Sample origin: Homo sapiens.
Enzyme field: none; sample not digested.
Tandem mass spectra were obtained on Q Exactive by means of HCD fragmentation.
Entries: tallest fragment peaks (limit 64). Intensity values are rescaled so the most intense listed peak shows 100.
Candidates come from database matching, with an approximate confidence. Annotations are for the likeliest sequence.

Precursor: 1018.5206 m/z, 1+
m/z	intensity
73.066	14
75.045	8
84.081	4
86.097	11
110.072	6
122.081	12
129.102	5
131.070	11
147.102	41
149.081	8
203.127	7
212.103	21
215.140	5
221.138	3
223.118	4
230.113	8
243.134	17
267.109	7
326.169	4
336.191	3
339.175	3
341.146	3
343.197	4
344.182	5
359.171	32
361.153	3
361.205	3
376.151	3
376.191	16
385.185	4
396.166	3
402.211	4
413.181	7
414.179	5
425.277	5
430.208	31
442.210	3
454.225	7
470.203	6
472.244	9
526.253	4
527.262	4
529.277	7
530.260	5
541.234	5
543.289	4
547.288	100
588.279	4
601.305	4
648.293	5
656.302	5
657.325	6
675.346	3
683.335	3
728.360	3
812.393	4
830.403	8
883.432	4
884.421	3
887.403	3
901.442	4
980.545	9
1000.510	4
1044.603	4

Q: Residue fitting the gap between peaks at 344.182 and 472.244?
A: Delta = 128.062; match: glutamine (Q) (residue mass 128.059).

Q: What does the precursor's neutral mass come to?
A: The calculation (m/z − 1.00728) × 1 returns 1017.513 Da.

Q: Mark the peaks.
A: 336.191 y3; 547.288 y5; 675.346 y6; 243.134 b2; 344.182 b3; 472.244 b4; 683.335 b6; 830.403 b7; 901.442 b8; 530.260 y5-17; 454.225 b4-18; 812.393 b7-18; 883.432 b8-18; 884.421 b8-17; 215.140 a2; 1000.510 prec-18; 359.171 int PNF; 430.208 int PNFA; 86.097 immonium L/I

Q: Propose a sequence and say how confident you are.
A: IETQPNFAV (confidence 0.99)